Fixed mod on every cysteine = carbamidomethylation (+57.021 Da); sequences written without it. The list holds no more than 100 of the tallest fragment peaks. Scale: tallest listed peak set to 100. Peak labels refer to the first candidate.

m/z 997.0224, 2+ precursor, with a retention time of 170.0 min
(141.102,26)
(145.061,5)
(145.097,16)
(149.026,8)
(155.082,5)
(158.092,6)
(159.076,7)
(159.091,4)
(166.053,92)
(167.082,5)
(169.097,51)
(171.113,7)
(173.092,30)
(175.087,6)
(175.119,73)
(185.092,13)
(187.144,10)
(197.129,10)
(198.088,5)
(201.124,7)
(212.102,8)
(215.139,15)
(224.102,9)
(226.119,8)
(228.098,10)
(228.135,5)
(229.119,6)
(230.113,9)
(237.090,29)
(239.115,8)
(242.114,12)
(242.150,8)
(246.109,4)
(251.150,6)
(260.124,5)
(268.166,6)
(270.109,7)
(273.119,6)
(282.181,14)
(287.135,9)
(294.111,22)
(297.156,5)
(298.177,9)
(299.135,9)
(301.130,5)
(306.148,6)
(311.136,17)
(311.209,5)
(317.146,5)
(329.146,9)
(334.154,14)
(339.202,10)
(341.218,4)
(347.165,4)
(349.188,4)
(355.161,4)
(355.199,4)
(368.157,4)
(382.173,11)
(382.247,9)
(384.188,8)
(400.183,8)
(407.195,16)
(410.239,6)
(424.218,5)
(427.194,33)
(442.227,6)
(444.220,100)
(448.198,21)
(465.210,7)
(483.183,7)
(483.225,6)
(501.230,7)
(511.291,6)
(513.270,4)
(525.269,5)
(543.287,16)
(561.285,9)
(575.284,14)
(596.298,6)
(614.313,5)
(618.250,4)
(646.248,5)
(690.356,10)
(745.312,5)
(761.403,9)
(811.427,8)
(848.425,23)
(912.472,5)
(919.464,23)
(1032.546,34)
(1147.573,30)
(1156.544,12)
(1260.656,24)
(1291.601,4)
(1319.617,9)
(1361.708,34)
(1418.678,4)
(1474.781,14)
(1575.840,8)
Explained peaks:
175.119 y1 +R
347.165 y3 +GD
444.220 y4 +P
543.287 y5 +V
690.356 y6 +F
848.425 y8 +SA
919.464 y9 +A
1032.546 y10 +L
1147.573 y11 +D
1260.656 y12 +L
1361.708 y13 +T
1474.781 y14 +L
1575.840 y15 +T
173.092 b2 +TA
260.124 b3 +S
317.146 b4 +G
158.092 y1-NH3
273.119 y2-NH3
427.194 y4-NH3
155.082 b2-H2O
242.114 b3-H2O
299.135 b4-H2O
400.183 b5-H2O
501.230 b6-H2O
614.313 b7-H2O
145.097 a2
145.061 SG internal
159.076 AS internal
187.144 TL-CO internal
197.129 VP internal
201.124 LD-CO internal
212.102 ASA-H2O internal
215.139 TL internal
228.098 SGT-H2O internal
229.119 LD internal
230.113 ASA internal
246.109 SGT internal
270.109 PGD internal
Rank 1: TASGTTLTLDLASAFVPGDR - almost certain, 99%
Mods: none
Calculated mass: 1992.0164 Da
Error: +7.0 ppm
Cleavages seen: 16 of 19
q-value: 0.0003

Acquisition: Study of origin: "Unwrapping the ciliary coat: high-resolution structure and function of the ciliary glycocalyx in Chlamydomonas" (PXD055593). Origin (species): Chlamydomonas reinhardtii. Sample details: strain: M32; genotype: wild type; material: isolated cilia. Digestion protease: trypsin. Recorded with HCD fragmentation (instrument: Q Exactive HF).